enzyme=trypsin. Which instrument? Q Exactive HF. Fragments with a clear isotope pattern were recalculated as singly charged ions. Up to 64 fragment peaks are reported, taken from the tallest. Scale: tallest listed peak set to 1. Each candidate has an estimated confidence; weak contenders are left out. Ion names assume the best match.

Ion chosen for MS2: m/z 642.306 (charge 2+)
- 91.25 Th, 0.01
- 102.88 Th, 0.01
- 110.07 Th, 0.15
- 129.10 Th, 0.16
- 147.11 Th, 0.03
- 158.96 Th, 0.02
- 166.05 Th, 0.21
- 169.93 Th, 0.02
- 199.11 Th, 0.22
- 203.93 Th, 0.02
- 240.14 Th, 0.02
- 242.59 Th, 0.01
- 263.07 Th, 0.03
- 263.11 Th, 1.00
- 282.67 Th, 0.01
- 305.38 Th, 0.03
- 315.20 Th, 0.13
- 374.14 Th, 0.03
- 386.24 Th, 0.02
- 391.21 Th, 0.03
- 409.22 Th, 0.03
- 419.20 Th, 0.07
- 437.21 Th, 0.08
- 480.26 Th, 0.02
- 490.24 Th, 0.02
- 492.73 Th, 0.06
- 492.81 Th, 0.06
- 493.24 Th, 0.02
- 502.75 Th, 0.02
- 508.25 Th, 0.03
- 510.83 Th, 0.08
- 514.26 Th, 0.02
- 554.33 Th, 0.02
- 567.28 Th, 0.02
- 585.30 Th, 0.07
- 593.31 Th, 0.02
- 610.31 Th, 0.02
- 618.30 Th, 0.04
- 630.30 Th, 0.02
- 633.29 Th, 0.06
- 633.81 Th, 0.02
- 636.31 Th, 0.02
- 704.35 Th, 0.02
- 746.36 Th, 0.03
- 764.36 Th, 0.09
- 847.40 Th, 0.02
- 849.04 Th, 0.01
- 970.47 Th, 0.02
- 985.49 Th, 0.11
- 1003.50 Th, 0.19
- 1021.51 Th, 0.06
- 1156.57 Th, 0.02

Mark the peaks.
[(110.07, "imm H"), (166.05, "y1"), (199.11, "y2-CH4SO"), (263.11, "y2"), (374.14, "y3-H2O"), (409.22, "a4"), (419.20, "b4-H2O"), (437.21, "b4"), (480.26, "a5"), (490.24, "b5-H2O"), (492.73, "y8++"), (502.75, "b9-NH3++"), (508.25, "b5"), (514.26, "QQKE internal"), (610.31, "precursor-CH4SO++"), (618.30, "b6-H2O"), (630.30, "y5-H2O"), (633.29, "precursor-H2O++"), (636.31, "b6"), (746.36, "b7-H2O"), (764.36, "b7"), (847.40, "y7"), (1003.50, "b9-H2O"), (1021.51, "b9")]

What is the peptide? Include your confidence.
EGIHAQQKEPM[Oxidation]
Chance of being right: 0.99

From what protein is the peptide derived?
Alpha-S1-casein (CSN1S1, P02662, Bos taurus), residues 140 to 150.

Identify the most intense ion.
The ion y2 gives the peak at m/z 263.11; it corresponds to the last 2 residues (PM), charge 1+.

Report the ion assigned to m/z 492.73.
The ion at m/z 492.73 is y8++, corresponding to the last 8 residues (HAQQKEPM), charge 2+.

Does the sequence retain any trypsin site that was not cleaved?
1: after K8.